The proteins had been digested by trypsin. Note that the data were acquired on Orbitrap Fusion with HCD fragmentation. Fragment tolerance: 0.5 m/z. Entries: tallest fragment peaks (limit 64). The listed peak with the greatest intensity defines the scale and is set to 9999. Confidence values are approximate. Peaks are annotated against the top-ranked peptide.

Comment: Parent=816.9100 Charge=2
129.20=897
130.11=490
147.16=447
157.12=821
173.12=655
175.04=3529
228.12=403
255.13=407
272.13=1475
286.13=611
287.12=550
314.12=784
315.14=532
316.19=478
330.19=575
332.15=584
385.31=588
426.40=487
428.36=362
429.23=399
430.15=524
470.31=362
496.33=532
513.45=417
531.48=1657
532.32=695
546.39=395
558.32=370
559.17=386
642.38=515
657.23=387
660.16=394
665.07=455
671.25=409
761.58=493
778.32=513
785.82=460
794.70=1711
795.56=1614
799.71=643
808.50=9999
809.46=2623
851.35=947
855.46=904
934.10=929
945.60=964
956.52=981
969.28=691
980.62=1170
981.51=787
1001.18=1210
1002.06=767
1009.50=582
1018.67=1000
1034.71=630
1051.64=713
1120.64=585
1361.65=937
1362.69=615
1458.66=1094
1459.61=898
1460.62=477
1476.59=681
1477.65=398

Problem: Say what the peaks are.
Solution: 129.20 (a(1)) | 157.12 (y(1)-H2O) | 175.04 (y(1)) | 255.13 (b(2)-NH3) | 272.13 (b(2)) | 286.13 (y(2)-H2O) | 385.31 (b(3)) | 496.33 (b(4)-NH3) | 660.16 (y(5)-NH3) | 778.32 (y(6)) | 855.46 (b(7)) | 956.52 (b(8)) | 1120.64 (y(9)) | 1361.65 (y(11)) | 1362.69 (y(11) isotope) | 1458.66 (b(12)) | 1459.61 (b(12) isotope) | 1476.59 (y(12)) | 1477.65 (y(12) isotope)

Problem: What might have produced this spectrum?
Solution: RDIQQTLTQNMER (almost certain)

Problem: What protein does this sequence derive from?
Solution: Exportin-5 (XPO5, Q9HAV4), residues 176 to 188.

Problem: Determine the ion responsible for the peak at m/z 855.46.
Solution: m/z 855.46, ion b(7), the first 7 residues (RDIQQTL), charge 1+.

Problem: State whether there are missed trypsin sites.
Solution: The number of missed sites is 1: after R1.